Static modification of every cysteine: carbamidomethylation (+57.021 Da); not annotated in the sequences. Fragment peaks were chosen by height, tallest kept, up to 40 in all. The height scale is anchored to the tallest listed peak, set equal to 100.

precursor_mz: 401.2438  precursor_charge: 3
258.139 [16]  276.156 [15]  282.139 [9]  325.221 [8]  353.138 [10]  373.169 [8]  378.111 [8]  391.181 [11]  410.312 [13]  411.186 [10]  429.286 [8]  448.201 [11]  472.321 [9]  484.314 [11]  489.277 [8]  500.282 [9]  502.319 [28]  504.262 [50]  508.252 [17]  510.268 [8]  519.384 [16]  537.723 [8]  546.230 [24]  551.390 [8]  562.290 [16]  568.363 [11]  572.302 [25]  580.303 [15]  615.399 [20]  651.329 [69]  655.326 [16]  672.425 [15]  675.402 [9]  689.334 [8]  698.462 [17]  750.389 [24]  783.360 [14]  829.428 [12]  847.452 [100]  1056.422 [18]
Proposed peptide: IIKPVFLDEK (confidence 99%)
Elemental formula: C58H96N12O15
Calculated mass: 1200.7118 Da
Mass error: -1.9 ppm
Intensity explained: 47%
Bonds covered: 6 of 9
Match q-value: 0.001
Termini: one end was not made by the enzyme
Peak identities: y2 +EK 276.156 | y3 +D 391.181 | y4 +L 504.262 | y5 +F 651.329 | y6 +V 750.389 | y7 +P 847.452 | b5 551.390 | b6 +F 698.462 | y3-H2O 373.169 | int(KPV) 325.221 | int(PVFLD) 572.302

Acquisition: Proteolytic enzyme: trypsin. The instrument in this experiment was timsTOF Pro.